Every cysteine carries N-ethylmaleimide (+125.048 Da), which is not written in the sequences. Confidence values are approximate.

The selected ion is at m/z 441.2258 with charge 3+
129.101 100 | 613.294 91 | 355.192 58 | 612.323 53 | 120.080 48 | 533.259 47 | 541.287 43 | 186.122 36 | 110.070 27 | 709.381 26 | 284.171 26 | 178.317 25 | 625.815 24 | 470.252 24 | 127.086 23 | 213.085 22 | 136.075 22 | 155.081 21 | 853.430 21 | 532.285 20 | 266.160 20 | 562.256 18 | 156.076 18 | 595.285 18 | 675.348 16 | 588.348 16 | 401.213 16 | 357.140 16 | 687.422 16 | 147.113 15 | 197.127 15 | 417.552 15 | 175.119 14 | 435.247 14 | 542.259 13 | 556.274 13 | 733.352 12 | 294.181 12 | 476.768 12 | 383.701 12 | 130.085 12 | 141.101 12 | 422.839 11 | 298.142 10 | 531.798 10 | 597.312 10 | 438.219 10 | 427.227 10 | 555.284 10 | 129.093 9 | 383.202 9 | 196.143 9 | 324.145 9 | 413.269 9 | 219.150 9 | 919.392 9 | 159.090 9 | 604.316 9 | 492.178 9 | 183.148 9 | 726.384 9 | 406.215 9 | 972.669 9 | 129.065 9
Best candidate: AGKPDSGPAAWHK (confidence 0.99)
Chemical formula: C59H88N18O17 | Calculated monoisotopic mass: 1320.6575 Da | Matched intensity: 66% | Cleavages seen: 11 of 12 | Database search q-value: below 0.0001 | Observed mass: 1320.656 Da | Termini: one end was not made by the enzyme | Residues whose order the peaks leave open: P4-D5
Peaks accounted for:
110.070 immonium H
120.080 b3-H2O++
127.086 int GP-CO
129.065 b2
129.101 y1-H2O
130.085 y1-NH3
147.113 y1
155.081 int GP
159.090 immonium W
186.122 int GK
213.085 int PD
266.160 y2-H2O
284.171 y2
298.142 b7-H2O++
324.145 int WH
355.192 y6++
357.140 int PDSG
383.701 y7++
427.227 y8++
470.252 y3
533.259 y10++
541.287 y4
556.274 b6
595.285 b7-H2O
597.312 y11++
612.323 y5
613.294 b7
625.815 y12++
709.381 y6
853.430 y8

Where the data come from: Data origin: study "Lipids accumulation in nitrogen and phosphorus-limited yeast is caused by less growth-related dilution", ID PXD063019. The study's record names Yarrowia lipolytica and Rhodotorula toruloides. Sample conditions: strain: IFO0880; material: cells; method: label-free data-dependent acquisition, Orbitrap Fusion Lumos. Enzyme: trypsin. Fragment ions were generated by HCD.